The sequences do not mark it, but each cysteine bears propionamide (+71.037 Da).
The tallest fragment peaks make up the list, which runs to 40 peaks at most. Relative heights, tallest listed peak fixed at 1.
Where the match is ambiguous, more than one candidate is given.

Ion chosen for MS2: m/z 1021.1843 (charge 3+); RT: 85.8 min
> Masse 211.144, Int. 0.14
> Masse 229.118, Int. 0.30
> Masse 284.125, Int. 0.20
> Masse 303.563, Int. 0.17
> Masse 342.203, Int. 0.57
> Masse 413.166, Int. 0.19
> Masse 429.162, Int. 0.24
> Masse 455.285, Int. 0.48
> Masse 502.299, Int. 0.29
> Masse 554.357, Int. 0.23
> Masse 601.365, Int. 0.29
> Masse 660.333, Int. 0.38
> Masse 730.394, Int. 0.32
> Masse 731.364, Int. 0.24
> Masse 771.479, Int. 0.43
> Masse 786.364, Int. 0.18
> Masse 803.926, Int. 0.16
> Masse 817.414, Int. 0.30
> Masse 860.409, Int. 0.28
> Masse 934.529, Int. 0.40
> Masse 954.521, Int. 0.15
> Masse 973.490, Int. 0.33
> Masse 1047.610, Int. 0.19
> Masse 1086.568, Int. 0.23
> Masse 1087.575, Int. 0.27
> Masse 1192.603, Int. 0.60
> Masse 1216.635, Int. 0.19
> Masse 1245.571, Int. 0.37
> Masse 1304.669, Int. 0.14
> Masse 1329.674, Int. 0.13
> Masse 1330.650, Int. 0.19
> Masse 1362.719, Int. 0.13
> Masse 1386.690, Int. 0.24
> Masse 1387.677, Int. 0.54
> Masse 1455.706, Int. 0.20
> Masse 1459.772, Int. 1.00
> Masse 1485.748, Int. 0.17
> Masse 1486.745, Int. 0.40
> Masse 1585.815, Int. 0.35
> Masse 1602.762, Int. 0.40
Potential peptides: {"KMDVTIEPSEDPLFPADELYGIVGANLK": "90%"}
Molecular formula: C138H217N31O45S
Error: -1.8 ppm
Cleavages seen: 10 of 27
Explained peaks:
int PAD: 284.125
int PADE: 413.166
int PSED: 429.162
y5: 502.299
y6: 601.365
y14^2+: 730.394
y8: 771.479
y15^2+: 803.926
b7: 817.414
y9: 934.529
y10: 1047.610
b11: 1245.571
y13: 1362.719
b13: 1455.706
y14: 1459.772
b14: 1602.762
Probably mixed in: DILIVVGNEIIEAPMAWR, 2+, precursor 1020.05. Ions: b2 229.118, b3 342.203, b4 455.285, b5 554.357, y6 731.364, y7 860.409, y8 973.490, y9 1086.568, y12 1386.690, y13 1485.748

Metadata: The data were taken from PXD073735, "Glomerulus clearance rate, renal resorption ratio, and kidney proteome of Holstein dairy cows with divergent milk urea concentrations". The material is from Bos taurus. The digestion used trypsin. Data were collected on Q Exactive HF.